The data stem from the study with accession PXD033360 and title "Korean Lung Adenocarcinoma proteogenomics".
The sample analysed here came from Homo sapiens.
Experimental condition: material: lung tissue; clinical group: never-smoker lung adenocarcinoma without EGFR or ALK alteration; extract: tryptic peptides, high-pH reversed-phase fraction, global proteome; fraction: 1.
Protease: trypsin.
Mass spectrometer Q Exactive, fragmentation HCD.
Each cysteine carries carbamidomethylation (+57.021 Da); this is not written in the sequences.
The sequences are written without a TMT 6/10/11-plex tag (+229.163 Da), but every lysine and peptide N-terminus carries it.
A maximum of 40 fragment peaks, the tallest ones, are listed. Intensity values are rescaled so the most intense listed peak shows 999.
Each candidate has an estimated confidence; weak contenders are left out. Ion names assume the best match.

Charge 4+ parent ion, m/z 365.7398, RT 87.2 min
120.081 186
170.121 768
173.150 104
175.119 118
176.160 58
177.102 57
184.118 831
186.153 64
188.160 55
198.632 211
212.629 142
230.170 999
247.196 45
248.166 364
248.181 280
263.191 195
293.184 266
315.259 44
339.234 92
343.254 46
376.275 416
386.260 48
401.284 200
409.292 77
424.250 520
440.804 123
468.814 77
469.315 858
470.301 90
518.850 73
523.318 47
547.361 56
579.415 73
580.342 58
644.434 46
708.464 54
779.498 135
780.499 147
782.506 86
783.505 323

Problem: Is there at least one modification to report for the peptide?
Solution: None to report.

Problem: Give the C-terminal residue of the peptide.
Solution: That is lysine (K).

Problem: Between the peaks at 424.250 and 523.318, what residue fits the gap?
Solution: Observed difference: 99.068. Matching residue: valine (V). Residue mass: 99.068.

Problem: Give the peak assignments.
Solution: 120.081 = immonium F; 184.118 = b1++; 212.629 = b2++; 230.170 = cleaved tag; 339.234 = a1; 376.275 = y1; 424.250 = b2; 440.804 = y3++; 469.315 = y4++; 518.850 = y5++; 523.318 = b3; 547.361 = y6++; 580.342 = b4

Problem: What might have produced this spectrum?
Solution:
1) HGVGFKK (confidence 99%)

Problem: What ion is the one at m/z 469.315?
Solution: m/z 469.315: y4++, the last 4 residues (GFKK), charge 2+.